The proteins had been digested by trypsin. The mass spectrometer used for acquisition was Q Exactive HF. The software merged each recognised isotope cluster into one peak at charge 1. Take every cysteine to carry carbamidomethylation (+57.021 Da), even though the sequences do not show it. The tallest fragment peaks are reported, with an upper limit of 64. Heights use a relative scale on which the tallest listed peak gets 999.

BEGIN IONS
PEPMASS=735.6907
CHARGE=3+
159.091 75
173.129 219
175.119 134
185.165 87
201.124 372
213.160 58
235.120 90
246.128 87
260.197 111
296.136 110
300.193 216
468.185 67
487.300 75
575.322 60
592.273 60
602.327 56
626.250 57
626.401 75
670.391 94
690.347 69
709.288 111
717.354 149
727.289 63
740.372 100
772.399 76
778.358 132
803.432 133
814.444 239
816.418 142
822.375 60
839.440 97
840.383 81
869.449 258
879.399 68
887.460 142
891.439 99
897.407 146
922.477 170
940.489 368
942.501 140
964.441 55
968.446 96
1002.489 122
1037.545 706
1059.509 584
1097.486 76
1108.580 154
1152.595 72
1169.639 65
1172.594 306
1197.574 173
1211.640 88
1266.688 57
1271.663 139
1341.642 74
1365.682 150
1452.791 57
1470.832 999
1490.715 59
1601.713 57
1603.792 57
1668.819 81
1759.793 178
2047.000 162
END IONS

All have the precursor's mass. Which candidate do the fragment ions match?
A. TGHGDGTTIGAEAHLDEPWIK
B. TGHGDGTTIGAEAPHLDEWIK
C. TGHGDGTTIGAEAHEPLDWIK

B
Count the b and y ions that match: 15 for A, 18 for B and 15 for C.

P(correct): 0.99
Fragment ions: [(260.197, "y2"), (575.322, "y4"), (690.347, "y5"), (803.432, "y6"), (940.489, "y7"), (1037.545, "y8"), (1108.580, "y9"), (1365.682, "y12"), (869.449, "y16(2+)"), (2047.000, "y19"), (296.136, "b3"), (468.185, "b5"), (626.250, "b7"), (840.383, "b9"), (897.407, "b10"), (968.446, "b11"), (1097.486, "b12"), (1759.793, "b18"), (922.477, "y7-H2O"), (709.288, "b8-H2O"), (822.375, "b9-H2O"), (879.399, "b10-H2O"), (964.441, "b19-H2O(2+)"), (592.273, "int. PHLDE"), (778.358, "int. PHLDEW"), (159.091, "W immonium")]